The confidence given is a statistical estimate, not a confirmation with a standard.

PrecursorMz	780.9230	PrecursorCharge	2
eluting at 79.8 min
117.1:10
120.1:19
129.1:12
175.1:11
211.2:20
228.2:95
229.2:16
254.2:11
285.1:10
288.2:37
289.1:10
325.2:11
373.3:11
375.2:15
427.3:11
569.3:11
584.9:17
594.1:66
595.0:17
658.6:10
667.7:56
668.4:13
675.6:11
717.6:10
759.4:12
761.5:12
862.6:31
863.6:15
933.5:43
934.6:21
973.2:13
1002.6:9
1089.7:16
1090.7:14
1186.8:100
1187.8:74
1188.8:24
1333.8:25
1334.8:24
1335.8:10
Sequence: VQFPGVATSIASDLR (confidence 99%)
PTMs: none
Elemental formula: C69H113N19O22
Bond coverage: 8 of 14
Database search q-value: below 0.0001
Stretches of unproven order: V1-Q2, G5-V6, S9-D13
Peaks accounted for: {"1186.8": "y12", "228.2": "b2", "1187.8": "y12 13C", "594.1": "y12++", "667.7": "y13++", "933.5": "y9", "288.2": "y2", "862.6": "y8", "1333.8": "y13", "1334.8": "y13 13C", "934.6": "y9 13C", "211.2": "b2-NH3", "120.1": "immonium F", "584.9": "y12-H2O++", "1089.7": "y11", "863.6": "y8 13C", "375.2": "b3", "1090.7": "y11 13C", "761.5": "y7", "175.1": "y1", "658.6": "y13-H2O++"}

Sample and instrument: The origin of the sample is Toxoplasma gondii. For digestion, trypsin was used. Data were collected on Orbitrap Eclipse. The fragment scans are low resolution (about ±0.5 m/z).